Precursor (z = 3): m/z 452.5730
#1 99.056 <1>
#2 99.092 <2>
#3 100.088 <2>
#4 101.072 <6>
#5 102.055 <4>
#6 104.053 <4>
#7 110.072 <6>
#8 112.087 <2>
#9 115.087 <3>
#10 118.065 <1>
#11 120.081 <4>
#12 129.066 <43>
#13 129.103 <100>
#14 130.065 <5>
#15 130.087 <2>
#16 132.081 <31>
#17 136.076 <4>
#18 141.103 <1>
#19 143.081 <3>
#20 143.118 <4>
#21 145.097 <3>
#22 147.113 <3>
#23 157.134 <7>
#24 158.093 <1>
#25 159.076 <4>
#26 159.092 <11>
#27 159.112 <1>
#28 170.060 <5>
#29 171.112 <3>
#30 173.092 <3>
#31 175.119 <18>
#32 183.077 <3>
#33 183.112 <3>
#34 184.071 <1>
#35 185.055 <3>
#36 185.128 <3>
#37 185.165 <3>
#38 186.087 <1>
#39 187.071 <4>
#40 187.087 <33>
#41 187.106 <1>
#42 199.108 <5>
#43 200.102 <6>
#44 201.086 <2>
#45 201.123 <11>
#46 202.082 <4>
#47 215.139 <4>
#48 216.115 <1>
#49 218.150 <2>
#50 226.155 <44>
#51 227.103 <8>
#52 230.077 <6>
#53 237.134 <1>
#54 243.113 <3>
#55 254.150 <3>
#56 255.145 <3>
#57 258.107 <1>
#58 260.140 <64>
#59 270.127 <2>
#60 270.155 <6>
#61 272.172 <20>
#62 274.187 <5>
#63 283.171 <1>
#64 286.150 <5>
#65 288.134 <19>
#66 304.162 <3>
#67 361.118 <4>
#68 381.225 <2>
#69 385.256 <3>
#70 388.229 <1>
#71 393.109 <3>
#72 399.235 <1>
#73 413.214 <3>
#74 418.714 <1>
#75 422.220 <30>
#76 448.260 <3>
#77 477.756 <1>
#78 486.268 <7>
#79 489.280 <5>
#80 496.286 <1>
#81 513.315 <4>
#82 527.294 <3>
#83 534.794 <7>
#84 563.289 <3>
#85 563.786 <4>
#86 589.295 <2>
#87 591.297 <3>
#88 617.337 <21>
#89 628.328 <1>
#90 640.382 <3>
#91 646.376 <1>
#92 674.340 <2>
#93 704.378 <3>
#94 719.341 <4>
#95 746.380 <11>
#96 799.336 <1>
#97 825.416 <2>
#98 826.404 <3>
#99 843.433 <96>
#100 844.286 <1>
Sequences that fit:
1) TWPKPEGATNVR | 0.99
Elemental formula: C60H94N18O18; Calculated monoisotopic mass: 1354.6993 Da; Bonds covered: 9 of 11; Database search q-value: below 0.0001; From protein: Succinate dehydrogenase iron-sulfur subunit (sdhB, Q59662); Residues: 17-28
Assignments:
y8: 843.433
a2: 260.140
y8 2+: 422.220
y6: 617.337
b2: 288.134
y1: 175.119
y7: 746.380
imm W: 159.092
y10 2+: 534.794
y9 2+: 486.268
y4: 489.280
y2: 274.187
imm E: 102.055
y8-NH3: 826.404
y8-H2O 2+: 413.214
b11 2+: 591.297
b2-H2O: 270.127
imm R-NH3: 112.087
y8-H2O: 825.416
y1-NH3: 158.093
internal-EGA: 258.107
y9-NH3 2+: 477.756
y3: 388.229

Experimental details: The origin of the sample is Paracoccus denitrificans PD1222. Sample conditions: strain: PD1222; material: cells; time: mid-exponential phase; extract: SDS lysate, tryptic peptides (SP3). Protein cleavage by trypsin. Source instrument: Q Exactive.